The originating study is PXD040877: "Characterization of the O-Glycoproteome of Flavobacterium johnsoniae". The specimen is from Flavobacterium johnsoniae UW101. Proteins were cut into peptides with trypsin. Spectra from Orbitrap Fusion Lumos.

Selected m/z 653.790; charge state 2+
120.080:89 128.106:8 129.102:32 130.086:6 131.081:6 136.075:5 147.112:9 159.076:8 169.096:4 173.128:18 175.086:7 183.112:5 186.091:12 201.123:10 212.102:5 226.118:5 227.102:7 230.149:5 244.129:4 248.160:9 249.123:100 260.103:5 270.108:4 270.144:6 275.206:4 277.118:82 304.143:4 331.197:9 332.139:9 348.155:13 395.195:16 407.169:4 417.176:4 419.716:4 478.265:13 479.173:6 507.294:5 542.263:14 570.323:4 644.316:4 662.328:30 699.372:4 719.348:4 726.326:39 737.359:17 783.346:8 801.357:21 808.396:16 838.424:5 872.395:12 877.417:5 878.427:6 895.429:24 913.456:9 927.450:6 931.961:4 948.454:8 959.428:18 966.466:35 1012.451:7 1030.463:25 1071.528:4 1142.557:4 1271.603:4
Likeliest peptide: FEASAGW[Oxidation]FM[Oxidation]TK
Conf.: 75%
Could also be: something unlisted (25%)
Precursor neutral mass: 1305.565 Da
Ion assignments: 120.080 -> immonium F, 129.102 -> y1-H2O, 130.086 -> y1-NH3, 131.081 -> internal-AS-CO, 147.112 -> y1, 159.076 -> internal-AS, 230.149 -> y2-H2O, 248.160 -> y2, 249.123 -> a2, 260.103 -> internal-GW[Oxidation], 277.118 -> b2, 331.197 -> y3-CH4SO, 348.155 -> b3, 395.195 -> y3, 407.169 -> internal-GW[Oxidation]F, 417.176 -> b4-H2O, 478.265 -> y4-CH4SO, 542.263 -> y4, 726.326 -> y5-H2O, 737.359 -> y6-CH4SO, 783.346 -> y6-H2O, 801.357 -> y6, 808.396 -> y7-CH4SO, 872.395 -> y7, 895.429 -> y8-CH4SO, 959.428 -> y8, 966.466 -> y9-CH4SO, 1012.451 -> y9-H2O, 1030.463 -> y9